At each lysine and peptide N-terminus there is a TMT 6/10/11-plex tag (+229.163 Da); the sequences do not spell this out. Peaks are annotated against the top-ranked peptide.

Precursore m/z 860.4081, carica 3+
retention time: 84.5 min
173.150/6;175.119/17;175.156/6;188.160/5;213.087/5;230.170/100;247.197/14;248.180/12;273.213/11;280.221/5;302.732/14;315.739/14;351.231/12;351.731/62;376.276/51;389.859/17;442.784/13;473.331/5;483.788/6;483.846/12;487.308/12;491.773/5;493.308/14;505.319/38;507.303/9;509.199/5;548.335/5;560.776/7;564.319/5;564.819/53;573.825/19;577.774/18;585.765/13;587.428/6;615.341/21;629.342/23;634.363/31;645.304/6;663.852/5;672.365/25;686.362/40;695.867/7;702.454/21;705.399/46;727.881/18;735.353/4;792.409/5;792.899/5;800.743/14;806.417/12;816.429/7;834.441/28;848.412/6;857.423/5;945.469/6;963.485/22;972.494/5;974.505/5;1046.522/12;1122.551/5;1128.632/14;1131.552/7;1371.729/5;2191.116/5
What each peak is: 230.170 is tag ion, 351.731 is b2(2+), 376.276 is y1, 442.784 is b4-H3PO4(2+), 487.308 is y2-H2O, 491.773 is b4(2+), 505.319 is y2, 507.303 is b5-H3PO4(2+), 564.819 is b6-H3PO4(2+), 587.428 is b1, 629.342 is b7-H3PO4(2+), 634.363 is y3, 686.362 is b8-H3PO4(2+), 702.454 is b2, 705.399 is y4, 735.353 is b8(2+), 816.429 is y5-H2O, 834.441 is y5, 945.469 is y6-H2O, 963.485 is y6, 1046.522 is y7-CH4SO, 1128.632 is b6-H3PO4, 1371.729 is b8-H3PO4
Ranking:
* KDLS[Phospho]EDENM[Oxidation]EEAEEK (99%)
Mods: phosphorylation on S4 and oxidation on M9 | Precursor error: +2.3 ppm | Share of listed intensity explained: 60% | Cleavages seen: 10 of 14 | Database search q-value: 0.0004

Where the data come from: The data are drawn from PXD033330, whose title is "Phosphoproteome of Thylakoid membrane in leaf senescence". The sample comes from Arabidopsis thaliana. The study asks how the thylakoid kinase STN7 affects leaf senescence in Arabidopsis. Thylakoid membrane proteomes and phosphoproteomes from wild type and stn7 mutant leaves across senescence were compared using 6-plex TMT labelling, with all conditions mixed in each run. Thylakoid membrane proteins digested, TMT 6-plex labelled, mid-pH RPLC fractionated (24 concatenated fractions, 12 combined for Fe3+-NTA IMAC phosphopeptide enrichment); nanoLC (100 cm C18, 240 min gradient) Q Exactive HCD data-dependent acquisition. Proteolysis was carried out with trypsin. MS/MS acquired on Q Exactive.